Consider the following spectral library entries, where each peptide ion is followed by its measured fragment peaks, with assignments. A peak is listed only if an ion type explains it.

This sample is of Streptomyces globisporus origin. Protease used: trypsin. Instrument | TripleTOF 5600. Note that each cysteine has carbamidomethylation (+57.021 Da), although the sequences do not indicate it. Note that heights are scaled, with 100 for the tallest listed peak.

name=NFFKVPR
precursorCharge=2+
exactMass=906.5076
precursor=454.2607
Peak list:
72.082: 13.72 (Imm-V)
84.082: 17.92 (Imm-K-NH3)
120.082: 92.97 (Imm-F)
175.121: 9.00 (y1)
234.123: 100.00 (a2)
245.098: 10.05 (b2-NH3)
255.145: 16.41 (y2-NH3)
397.244: 26.80 (y6²⁺)
445.751: 27.94 (prec-NH3²⁺)
499.341: 52.31 (y4)
646.411: 75.18 (y5)
//
Confidence: almost certain, 99%

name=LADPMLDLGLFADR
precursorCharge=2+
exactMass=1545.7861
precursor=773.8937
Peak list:
70.066: 22.52 (Imm-P)
86.097: 100.00 (Imm-L/I)
104.055: 19.01 (Imm-M)
120.081: 49.63 (Imm-F)
157.135: 21.72 (a2)
175.121: 41.46 (y1)
185.129: 21.28 (b2)
286.137: 8.07 (int DLG)
300.153: 16.20 (b3)
342.185: 11.90 (int PML)
457.214: 8.58 (int DPML)
508.254: 11.95 (y4)
624.328: 21.28 (y11²⁺)
678.347: 29.59 (y6)
756.347: 7.14 (b7)
791.436: 33.98 (y7)
906.472: 37.52 (y8)
1019.552: 20.79 (y9)
1150.585: 9.61 (y10)
1229.628: 8.25 (y11-H2O)
1247.636: 22.27 (y11)
1362.671: 11.51 (y12)
//
Confidence: almost certain, 99%

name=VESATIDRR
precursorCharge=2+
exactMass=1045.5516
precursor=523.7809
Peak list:
72.080: 49.18 (Imm-V)
175.120: 79.17 (y1)
201.122: 51.37 (a2)
229.115: 100.00 (b2)
314.198: 16.17 (y2-NH3)
316.153: 14.34 (b3)
331.221: 79.58 (y2)
409.731: 78.07 (y7²⁺)
474.247: 15.64 (y8²⁺)
488.228: 33.27 (b5)
514.775: 18.65 (prec-H2O²⁺)
643.343: 23.02 (y5-NH3)
660.383: 17.17 (y5)
714.378: 17.62 (y6-NH3)
716.343: 64.65 (b7)
800.434: 57.04 (y7-H2O)
801.420: 30.55 (y7-NH3)
818.459: 30.79 (y7)
872.435: 18.92 (b8)
929.467: 14.62 (y8-H2O)
//
Confidence: almost certain, 99%